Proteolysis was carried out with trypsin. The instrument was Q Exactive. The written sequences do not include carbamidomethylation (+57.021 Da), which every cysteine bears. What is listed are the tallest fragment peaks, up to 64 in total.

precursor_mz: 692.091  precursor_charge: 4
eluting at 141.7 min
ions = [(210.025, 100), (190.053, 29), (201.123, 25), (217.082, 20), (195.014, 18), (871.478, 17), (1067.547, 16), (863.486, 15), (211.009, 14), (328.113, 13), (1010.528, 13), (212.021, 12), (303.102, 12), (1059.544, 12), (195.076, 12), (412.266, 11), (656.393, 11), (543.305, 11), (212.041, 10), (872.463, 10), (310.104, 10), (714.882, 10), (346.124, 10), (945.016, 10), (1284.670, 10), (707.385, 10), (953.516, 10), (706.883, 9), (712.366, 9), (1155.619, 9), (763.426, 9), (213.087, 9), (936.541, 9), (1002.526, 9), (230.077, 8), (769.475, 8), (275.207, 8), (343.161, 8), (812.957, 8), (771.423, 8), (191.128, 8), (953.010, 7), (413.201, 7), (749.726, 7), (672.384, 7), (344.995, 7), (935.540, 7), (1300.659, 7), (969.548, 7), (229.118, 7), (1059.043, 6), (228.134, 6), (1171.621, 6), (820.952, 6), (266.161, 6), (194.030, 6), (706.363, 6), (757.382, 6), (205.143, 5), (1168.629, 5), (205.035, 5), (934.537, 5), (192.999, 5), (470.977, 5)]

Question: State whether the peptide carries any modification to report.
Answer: Yes, record acetylation on the N-terminus and oxidation on M1.

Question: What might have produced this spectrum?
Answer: (+42.01)-M(+15.99)ETDLNDYTVIKEGEAEILMHKK
Conf.: firm, 98%

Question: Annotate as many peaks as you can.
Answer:
- 275.207: y2
- 412.266: y3
- 543.305: y4
- 656.393: y5
- 769.475: y6
- 969.548: y8
- 1155.619: y10
- 1284.670: y11
- 706.883: y12++
- 763.426: y13++
- 812.957: y14++
- 863.486: y15++
- 945.016: y16++
- 1002.526: y17++
- 1059.544: y18++
- 190.053: b1
- 328.113: int ETD-H2O
- 343.161: int DLN
- 346.124: int ETD
- 707.385: y12++ iso1

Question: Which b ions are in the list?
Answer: b1.

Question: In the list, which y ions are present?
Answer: y2, y3, y4, y5, y6, y8, y10, y11, y12, y13, y14, y15, y16, y17 and y18.